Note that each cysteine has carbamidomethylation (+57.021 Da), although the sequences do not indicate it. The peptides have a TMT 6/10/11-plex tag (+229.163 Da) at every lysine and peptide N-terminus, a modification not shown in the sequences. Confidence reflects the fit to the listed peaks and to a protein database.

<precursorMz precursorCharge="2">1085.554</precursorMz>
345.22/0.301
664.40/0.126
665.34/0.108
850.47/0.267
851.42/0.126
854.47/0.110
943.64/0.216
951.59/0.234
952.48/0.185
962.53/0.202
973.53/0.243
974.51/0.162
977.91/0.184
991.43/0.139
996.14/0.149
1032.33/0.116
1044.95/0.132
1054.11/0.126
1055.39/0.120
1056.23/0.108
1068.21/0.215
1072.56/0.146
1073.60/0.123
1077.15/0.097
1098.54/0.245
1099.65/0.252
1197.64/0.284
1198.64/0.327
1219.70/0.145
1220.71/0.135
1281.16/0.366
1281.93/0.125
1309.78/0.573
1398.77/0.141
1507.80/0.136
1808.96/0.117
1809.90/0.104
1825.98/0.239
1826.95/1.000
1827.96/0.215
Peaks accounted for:
- 664.40: y5
- 850.47: y7
- 951.59: y8
- 1098.54: y9
- 1197.64: y10
- 1825.98: y16
- 345.22: b1
- 973.53: b7
- 1072.56: b8
- 1219.70: b9
- 1507.80: y13-H2O
- 1808.96: y16-NH3
- 851.42: y7 isotope
- 974.51: b7 isotope
- 1073.60: b8 isotope
- 1220.71: b9 isotope
- 1809.90: y16-NH3 isotope
Interpretation: N[Deamidated]GENQSIVFTGESGSGK - medium

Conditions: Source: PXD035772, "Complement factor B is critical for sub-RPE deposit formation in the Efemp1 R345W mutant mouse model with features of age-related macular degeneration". Source species: Mus musculus. Protein cleavage by trypsin. Instrument: Orbitrap Fusion Lumos; fragmentation: CID. MS2 resolution: low (0.5 m/z tolerance).